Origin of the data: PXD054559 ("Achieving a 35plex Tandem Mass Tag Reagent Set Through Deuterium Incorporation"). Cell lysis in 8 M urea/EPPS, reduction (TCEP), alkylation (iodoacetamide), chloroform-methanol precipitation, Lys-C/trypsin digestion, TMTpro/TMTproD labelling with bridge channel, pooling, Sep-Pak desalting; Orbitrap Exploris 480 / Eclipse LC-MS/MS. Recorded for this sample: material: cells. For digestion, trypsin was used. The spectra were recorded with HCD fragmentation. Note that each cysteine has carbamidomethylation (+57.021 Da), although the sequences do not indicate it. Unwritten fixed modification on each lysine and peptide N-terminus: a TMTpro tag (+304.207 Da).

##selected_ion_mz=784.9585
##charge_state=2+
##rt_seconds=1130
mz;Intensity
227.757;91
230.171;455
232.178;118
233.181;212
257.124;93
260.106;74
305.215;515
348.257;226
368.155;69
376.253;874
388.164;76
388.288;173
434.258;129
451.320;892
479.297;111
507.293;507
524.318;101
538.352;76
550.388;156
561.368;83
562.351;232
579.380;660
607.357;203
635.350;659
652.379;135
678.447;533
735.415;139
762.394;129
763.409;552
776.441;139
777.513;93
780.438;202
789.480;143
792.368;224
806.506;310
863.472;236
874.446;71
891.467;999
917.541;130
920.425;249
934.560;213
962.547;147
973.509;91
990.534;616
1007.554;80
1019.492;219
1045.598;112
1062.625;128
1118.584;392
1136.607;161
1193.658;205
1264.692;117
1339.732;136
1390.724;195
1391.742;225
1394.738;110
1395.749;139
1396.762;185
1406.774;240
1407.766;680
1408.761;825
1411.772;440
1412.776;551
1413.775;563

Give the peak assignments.
257.124: int. QQ, 260.106: int. MQ, 305.215: cleaved tag, 348.257: a_1, 376.253: b_1, 388.164: int. MQQ, 451.320: y_1, 479.297: a_2, 507.293: b_2, 561.368: y_2-H2O, 562.351: y_2-NH3, 579.380: y_2, 607.357: a_3, 635.350: b_3, 678.447: y_3, 735.415: a_4, 763.409: b_4, 776.441: precursor-NH3++, 789.480: y_4-NH3, 806.506: y_4, 863.472: a_5, 874.446: b_5-NH3, 891.467: b_5, 917.541: y_5-NH3, 934.560: y_5, 962.547: a_6, 973.509: b_6-NH3, 990.534: b_6, 1045.598: y_6-NH3, 1062.625: y_6, 1118.584: b_7, 1193.658: y_7

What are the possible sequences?
AMQQQVQK (0.99)

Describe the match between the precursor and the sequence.
Expected m/z 784.9573; deviation +1.5 ppm.

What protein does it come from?
Hsp70-binding protein 1 (HSPBP1, Q9NZL4), residues 238 to 245.

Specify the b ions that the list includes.
b1, b2, b3, b4, b5, b6 and b7.